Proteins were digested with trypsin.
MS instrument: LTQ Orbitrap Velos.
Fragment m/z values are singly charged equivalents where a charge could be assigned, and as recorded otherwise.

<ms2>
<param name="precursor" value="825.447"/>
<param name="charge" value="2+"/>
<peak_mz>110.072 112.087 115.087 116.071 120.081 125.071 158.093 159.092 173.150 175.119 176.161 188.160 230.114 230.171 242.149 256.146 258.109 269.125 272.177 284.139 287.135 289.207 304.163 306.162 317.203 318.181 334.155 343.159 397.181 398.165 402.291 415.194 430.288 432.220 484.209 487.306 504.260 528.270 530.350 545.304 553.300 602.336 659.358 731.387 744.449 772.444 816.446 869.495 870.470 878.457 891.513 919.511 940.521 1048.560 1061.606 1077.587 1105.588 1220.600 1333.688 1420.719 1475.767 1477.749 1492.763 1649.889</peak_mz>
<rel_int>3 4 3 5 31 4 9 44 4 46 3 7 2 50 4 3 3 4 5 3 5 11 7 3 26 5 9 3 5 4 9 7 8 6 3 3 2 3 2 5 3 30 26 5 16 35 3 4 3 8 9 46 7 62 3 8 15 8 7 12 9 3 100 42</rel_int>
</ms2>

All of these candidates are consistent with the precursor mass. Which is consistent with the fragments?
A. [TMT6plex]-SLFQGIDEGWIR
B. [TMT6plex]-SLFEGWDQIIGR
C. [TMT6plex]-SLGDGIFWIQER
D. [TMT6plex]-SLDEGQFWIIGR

It's C: [TMT6plex]-SLGDGIFWIQER. Series b and y, matched ions: 6 for A, 6 for B, 18 for C and 11 for D.

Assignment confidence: firm
Fragment matches: 175.12: y1, 304.16: y2, 432.22: y3, 545.30: y4, 731.39: y5, 878.46: y6, 1048.56: y8, 1220.60: y10, 1333.69: y11, 317.20: b1, 430.29: b2, 487.31: b3, 602.34: b4, 659.36: b5, 772.44: b6, 919.51: b7, 1105.59: b8, 1475.77: b11, 158.09: y1-NH3, 287.14: y2-NH3, 415.19: y3-NH3, 289.21: a1, 402.29: a2, 744.45: a6, 891.51: a7, 816.45: precursor-H2O++, 1649.89: precursor, 230.11: int. QE-CO, 242.15: int. IQ, 258.11: int. QE, 306.16: int. FW-CO, 318.18: int. GIF, 334.16: int. FW, 343.16: int. LGDG, 504.26: int. GIFW, 112.09: imm. R-NH3, 120.08: imm. F, 159.09: imm. W, 230.17: whole tag